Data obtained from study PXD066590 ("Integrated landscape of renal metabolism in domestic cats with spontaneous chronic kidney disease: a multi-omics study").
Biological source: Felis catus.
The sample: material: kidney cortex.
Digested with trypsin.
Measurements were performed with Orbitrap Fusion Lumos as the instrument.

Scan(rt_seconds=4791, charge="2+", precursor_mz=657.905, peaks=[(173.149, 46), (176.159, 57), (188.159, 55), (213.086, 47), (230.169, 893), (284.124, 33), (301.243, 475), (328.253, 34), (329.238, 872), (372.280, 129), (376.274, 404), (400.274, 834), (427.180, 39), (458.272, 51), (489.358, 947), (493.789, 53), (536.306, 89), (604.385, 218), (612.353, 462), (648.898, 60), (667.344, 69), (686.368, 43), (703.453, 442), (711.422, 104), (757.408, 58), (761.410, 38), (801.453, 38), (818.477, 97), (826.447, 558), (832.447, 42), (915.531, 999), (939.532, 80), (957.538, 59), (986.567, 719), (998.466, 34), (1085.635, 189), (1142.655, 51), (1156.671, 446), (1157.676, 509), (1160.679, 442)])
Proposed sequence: [TMT6plex]-VAPDVDLK[TMT6plex]
How sure: almost certain, 99%
Calculated mass: 1313.7960 Da
Matched intensity: 79%
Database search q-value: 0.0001
Protein: N-acyl-aliphatic-L-amino acid amidohydrolase (GFUS, A0ABI8A0W7)
Location: 327-334
Observed mass: 1313.795 Da
Stretches of unproven order: none
Marked peaks: int(PD) = 213.09, cleaved tag = 230.17, int(APD) = 284.12, a1 = 301.24, b1 = 329.24, a2 = 372.28, y1 = 376.27, b2 = 400.27, int(PDVD) = 427.18, y6^2 = 458.27, y2 = 489.36, y7^2 = 493.79, y3 = 604.39, b4 = 612.35, p-18^2 = 648.90, y4 = 703.45, b5 = 711.42, y5-17 = 801.45, y5 = 818.48, b6 = 826.45, y6 = 915.53, b7 = 939.53, y7 = 986.57